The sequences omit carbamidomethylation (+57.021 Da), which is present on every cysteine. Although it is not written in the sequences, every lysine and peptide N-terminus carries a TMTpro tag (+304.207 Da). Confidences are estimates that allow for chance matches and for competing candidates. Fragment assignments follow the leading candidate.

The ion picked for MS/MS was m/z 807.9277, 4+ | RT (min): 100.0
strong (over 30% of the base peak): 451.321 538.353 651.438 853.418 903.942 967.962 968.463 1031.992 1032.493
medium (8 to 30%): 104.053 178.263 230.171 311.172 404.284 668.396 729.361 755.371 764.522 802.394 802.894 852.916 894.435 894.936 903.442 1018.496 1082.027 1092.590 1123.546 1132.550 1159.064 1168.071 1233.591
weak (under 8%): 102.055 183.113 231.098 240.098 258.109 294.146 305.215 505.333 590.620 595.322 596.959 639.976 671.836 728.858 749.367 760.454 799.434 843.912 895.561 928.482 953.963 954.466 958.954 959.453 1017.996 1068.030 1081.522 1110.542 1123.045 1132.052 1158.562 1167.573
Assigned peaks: y1 +K 451.321, y2 +S 538.353, y3 +L 651.438, y4 +L 764.522, y5 +M 895.561, b1 +V 404.284, b2 +T 505.333, b3 +Y 668.396, b4 +M 799.434, b5 +E 928.482, b8(2+) +EER 671.836, b9(2+) +N 728.858, b10(2+) +F 802.394, b11(2+) +T 852.916, b12(2+) +T 903.442, b13(2+) +E 967.962, b14(2+) +Q 1031.992, b15(2+) +V 1081.522, b16(2+) +T 1132.052, b17(2+) +A 1167.573, b11-H2O(2+) 843.912, b12-H2O(2+) 894.435, b12-NH3(2+) 894.936, b13-H2O(2+) 958.954, b13-NH3(2+) 959.453, b16-H2O(2+) 1123.045, b16-NH3(2+) 1123.546, b17-H2O(2+) 1158.562, b17-NH3(2+) 1159.064, int(TE) 231.098, int(EQ-H2O) 240.098, int(EQ) 258.109, imm. E 102.055, imm. M 104.053, tag ion 305.215, b9(2+)+i 729.361, b10(2+)+i 802.894, b11(2+)+i 853.418, b12(2+)+i 903.942, b13(2+)+i 968.463, b14(2+)+i 1032.493, b15(2+)+i 1082.027, b16(2+)+i 1132.550
Interpretation: VTYMEEERNFTTEQVTAMLLSK (confident)
Modified residues: only the fixed ones
Formula: C129[13C]14H232N30[15N]4O45S2
Matched intensity: 83%
Bonds covered: 19 of 21
Protein: Heat shock 70 kDa protein 4 (Hspa4, Q61316)
Position in protein: 103-124
Organism: Mus musculus
Precursor neutral mass: 3227.682 Da
Residues the ladder does not order: E6-R8

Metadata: The sample is from Mus musculus. The sample: material: heart. The peptides result from digestion with trypsin. Acquisition details: instrument Orbitrap Fusion Lumos, fragmentation HCD.